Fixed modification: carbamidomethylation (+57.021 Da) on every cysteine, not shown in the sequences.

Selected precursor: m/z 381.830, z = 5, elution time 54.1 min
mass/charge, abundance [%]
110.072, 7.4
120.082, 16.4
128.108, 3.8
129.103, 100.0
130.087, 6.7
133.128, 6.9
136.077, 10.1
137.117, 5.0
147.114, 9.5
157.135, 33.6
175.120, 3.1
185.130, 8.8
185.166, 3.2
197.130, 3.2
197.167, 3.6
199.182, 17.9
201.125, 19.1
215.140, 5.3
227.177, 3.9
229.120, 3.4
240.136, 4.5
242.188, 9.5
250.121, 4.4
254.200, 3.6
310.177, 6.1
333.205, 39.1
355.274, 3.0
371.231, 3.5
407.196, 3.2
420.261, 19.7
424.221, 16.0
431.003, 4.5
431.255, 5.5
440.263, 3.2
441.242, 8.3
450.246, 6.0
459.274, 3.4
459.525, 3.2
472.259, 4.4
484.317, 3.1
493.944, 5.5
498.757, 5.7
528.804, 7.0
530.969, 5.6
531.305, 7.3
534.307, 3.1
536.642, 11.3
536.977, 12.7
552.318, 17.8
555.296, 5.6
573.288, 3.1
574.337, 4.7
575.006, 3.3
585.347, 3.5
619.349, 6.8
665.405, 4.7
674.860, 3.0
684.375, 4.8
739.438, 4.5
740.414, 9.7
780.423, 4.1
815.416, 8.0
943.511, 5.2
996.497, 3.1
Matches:
1. ALLKLEKLDTDLKNYK [almost certain]
PTMs: none | Chemical formula: C87H149N21O26 | Share of listed intensity explained: 61% | Backbone bonds with an ion: 13 of 15 | Neutral mass: 1904.114 Da | Order taken from the database: A1-L2, L5-E6
Fragment assignments: 129.103 y1-H2O; 130.087 y1-NH3; 136.077 immonium Y; 147.114 y1; 157.135 a2; 185.130 b2; 310.177 y2; 333.205 y5++; 355.274 internal LLK; 371.231 internal KLE; 407.196 y3-NH3; 424.221 y3; 441.242 y7++; 484.317 internal LKLE; 493.944 y12+++; 498.757 y8++; 534.307 y4-H2O; 536.642 y13+++; 536.977 y13+++ isotope; 552.318 y4; 555.296 y9++; 574.337 y14+++; 619.349 y10++; 665.405 y5; 674.860 y11-H2O++; 740.414 y12++; 780.423 y6; 996.497 y8

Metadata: The biological source of the sample is Homo sapiens. Recorded for this sample: extract: whole proteome; method: triplex SILAC (light/medium/heavy), basic reversed-phase fractionation, Q Exactive; silac mix: light DMSO, medium lenalidomide 1 uM, heavy lenalidomide 10 uM; fraction: 16. The enzyme used for digestion was trypsin. Fragmentation type: HCD.